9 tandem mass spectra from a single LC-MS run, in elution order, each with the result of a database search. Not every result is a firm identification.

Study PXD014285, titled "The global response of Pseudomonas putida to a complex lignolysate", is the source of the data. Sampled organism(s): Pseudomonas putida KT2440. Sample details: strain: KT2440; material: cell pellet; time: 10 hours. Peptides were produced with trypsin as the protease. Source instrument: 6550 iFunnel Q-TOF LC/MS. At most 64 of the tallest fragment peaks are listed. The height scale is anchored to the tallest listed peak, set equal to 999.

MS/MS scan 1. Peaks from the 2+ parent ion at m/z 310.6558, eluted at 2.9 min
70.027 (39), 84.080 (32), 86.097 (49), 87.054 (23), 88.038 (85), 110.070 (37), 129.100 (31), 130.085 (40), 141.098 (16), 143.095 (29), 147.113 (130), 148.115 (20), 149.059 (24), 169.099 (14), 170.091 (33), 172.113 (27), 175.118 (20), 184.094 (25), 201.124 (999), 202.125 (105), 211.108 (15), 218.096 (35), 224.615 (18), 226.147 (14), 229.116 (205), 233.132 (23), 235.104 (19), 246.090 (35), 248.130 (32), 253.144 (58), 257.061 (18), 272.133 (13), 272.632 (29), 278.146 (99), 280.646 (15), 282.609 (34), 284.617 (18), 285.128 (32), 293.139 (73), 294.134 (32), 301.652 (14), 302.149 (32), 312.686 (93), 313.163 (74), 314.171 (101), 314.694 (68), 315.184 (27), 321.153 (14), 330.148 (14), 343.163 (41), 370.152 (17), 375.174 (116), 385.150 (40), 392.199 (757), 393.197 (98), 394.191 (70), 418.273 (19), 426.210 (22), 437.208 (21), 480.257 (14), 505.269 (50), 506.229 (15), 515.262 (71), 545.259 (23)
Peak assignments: no assignments
Ranking: no confident match

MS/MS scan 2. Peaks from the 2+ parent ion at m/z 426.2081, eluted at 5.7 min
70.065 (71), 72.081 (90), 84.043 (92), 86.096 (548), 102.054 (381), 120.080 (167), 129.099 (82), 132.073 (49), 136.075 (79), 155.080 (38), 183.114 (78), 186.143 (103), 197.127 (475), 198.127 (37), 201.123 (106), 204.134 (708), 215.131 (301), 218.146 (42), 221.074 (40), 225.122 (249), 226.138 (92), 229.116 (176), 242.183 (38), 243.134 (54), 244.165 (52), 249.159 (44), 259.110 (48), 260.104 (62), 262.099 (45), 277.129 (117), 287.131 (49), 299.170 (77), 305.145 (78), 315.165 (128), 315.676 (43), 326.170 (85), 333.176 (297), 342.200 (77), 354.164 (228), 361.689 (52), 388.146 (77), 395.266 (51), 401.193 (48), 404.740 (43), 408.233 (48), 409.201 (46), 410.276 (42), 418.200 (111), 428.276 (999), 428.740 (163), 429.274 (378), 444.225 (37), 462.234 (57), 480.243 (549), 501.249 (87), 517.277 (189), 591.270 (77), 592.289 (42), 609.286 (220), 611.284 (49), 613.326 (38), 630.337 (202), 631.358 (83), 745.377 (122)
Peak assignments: y2 +GK (204.13), y3 +E (333.18), y4 +F (480.24), y5 +E (609.29), y5++ (305.15), y6++ +L (361.69), b2 +EL (243.13), y3-H2O (315.17), y4-H2O (462.23), y5-H2O (591.27), b2-H2O (225.12), b3-H2O (354.16), a1 (102.05), imm E-H2O (84.04), imm L/I (86.10), imm F (120.08)
Ranking:
- ELEFEGK (confidence 85%)
PTMs: none
Share of listed intensity explained: 42%
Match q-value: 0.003
Source protein: Transcriptional regulator MvaT, P16 subunit (PP_1366, Q88N50)

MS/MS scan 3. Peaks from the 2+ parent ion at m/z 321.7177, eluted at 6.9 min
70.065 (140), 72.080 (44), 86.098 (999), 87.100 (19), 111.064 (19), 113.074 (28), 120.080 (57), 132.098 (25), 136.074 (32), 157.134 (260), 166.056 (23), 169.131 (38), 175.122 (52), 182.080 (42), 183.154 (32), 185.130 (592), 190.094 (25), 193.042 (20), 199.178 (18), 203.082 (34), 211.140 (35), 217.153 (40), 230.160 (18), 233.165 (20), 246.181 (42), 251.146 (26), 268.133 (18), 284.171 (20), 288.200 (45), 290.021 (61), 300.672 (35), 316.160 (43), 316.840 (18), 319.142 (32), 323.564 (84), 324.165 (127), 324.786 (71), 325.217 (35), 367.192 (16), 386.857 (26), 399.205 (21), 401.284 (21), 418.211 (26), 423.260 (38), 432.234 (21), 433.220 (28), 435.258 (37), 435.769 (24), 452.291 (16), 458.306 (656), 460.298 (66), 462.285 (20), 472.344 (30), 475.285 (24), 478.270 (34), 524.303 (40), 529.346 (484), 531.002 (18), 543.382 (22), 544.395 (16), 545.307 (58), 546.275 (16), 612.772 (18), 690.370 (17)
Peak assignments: no assignments
Ranking: no reliable match

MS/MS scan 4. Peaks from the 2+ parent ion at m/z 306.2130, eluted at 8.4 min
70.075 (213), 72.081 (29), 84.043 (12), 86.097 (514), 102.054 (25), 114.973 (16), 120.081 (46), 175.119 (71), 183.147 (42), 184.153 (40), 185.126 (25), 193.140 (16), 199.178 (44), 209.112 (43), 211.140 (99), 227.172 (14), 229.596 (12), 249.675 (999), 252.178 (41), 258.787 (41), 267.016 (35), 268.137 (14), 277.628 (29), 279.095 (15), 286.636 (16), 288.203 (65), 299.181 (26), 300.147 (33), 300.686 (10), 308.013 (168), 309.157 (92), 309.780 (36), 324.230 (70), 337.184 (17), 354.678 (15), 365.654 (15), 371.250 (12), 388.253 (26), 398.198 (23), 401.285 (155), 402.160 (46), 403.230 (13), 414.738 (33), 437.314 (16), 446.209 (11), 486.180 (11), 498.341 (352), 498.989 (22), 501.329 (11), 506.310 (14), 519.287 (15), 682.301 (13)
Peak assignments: no assignments
Ranking: no confident match

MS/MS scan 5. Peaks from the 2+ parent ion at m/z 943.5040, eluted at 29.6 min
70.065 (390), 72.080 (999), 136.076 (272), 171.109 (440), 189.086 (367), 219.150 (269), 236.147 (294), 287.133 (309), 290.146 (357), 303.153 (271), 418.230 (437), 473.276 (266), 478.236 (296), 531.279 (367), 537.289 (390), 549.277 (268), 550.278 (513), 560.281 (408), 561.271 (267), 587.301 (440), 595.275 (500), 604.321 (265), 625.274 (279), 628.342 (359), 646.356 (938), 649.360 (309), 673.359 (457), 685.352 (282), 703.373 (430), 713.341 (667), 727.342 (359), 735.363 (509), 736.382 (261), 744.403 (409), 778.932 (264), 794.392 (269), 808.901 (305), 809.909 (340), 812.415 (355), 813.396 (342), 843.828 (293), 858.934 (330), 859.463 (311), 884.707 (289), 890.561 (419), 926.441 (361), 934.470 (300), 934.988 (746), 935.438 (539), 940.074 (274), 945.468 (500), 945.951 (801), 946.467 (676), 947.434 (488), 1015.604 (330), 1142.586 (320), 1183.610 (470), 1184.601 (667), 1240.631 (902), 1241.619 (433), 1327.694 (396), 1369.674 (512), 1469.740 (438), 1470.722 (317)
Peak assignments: no assignments
Ranking: unassigned

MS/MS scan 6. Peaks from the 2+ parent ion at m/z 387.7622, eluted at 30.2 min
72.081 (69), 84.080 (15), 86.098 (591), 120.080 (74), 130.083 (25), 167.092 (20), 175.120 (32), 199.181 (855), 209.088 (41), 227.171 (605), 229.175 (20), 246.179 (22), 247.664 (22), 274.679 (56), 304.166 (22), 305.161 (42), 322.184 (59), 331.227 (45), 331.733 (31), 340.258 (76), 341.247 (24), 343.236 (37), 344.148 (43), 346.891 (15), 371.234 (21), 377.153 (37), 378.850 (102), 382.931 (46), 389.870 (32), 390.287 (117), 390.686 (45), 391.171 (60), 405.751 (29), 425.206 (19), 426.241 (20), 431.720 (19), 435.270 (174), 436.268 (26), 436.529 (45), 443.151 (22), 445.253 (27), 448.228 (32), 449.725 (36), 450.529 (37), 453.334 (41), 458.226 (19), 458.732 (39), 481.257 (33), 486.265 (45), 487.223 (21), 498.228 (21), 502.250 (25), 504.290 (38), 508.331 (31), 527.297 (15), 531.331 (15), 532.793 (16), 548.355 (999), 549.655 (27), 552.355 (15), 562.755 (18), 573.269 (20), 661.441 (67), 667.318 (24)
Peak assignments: no assignments
Ranking: no peptide assigned

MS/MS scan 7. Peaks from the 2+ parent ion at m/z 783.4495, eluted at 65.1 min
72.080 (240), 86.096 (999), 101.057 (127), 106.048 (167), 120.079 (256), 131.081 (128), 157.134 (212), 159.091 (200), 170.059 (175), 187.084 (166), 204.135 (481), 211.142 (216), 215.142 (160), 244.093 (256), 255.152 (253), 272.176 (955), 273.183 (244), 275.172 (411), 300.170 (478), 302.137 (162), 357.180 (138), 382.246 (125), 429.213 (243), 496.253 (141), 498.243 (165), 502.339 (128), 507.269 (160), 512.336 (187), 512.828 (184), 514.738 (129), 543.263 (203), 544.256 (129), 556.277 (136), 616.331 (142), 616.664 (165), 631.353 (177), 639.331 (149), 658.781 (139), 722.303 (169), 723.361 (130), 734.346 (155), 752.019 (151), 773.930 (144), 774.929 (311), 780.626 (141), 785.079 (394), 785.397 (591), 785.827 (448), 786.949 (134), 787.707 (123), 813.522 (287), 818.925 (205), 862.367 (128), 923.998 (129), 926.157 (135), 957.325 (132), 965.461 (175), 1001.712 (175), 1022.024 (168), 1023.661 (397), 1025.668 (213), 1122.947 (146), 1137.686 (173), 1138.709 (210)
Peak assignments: y2 +GK (204.14), y3 +A (275.17), y8 (813.52), y10 +PL (1023.66), y10++ (512.34), y11 +N (1137.69), b2 +WI (300.17), b3 +E (429.21), b4 +N (543.26), a2 (272.18), precursor-NH3++ (774.93), int. IEN (357.18), imm L/I (86.10), imm W (159.09)
Ranking:
- WIENPLAQLILAGK (confidence 90%)
PTMs: none
Share of listed intensity explained: 37%
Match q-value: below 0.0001
Source protein: Chaperone protein ClpB (clpB, Q88Q71)

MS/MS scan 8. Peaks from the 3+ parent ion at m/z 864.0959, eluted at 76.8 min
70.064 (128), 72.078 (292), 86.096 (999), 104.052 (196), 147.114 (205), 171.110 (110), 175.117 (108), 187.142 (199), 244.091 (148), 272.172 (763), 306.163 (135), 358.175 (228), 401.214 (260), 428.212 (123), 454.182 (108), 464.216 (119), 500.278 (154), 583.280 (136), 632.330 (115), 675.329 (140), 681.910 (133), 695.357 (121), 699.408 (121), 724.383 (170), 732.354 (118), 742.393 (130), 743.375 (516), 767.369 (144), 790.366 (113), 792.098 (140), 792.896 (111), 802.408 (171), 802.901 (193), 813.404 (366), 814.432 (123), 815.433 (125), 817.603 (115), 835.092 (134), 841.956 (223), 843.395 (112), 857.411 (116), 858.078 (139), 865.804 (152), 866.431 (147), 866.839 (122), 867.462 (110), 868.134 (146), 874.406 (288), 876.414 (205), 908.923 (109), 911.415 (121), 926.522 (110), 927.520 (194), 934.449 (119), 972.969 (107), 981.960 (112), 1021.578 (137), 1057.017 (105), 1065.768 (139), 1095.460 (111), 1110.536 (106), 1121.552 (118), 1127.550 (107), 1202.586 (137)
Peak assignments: no assignments
Ranking: no confident match

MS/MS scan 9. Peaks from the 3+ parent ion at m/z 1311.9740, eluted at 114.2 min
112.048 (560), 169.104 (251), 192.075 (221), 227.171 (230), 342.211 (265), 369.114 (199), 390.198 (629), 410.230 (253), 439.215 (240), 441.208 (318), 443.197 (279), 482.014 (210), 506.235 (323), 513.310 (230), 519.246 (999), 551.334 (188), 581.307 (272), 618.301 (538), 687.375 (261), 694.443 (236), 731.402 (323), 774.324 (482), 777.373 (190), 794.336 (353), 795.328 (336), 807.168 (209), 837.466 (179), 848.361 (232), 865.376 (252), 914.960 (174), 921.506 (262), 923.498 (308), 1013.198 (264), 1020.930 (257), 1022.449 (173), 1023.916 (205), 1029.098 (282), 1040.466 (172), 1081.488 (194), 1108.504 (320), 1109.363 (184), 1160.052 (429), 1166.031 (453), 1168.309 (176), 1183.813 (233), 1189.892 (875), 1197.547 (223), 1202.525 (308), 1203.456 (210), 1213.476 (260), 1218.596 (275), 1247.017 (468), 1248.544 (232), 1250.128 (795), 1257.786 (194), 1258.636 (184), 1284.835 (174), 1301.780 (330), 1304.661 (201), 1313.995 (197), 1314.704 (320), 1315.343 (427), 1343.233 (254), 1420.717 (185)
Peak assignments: y4 (390.20), y5 +E (519.25), y6 +V (618.30), y7 +L (731.40), y13 (1420.72), b8 (865.38), b11 +TAA (1108.50)
Ranking:
- AMEETFGVTAAVAAAGPAAAAAVVEEQTEFNVVLVEAGDK (confidence 60%)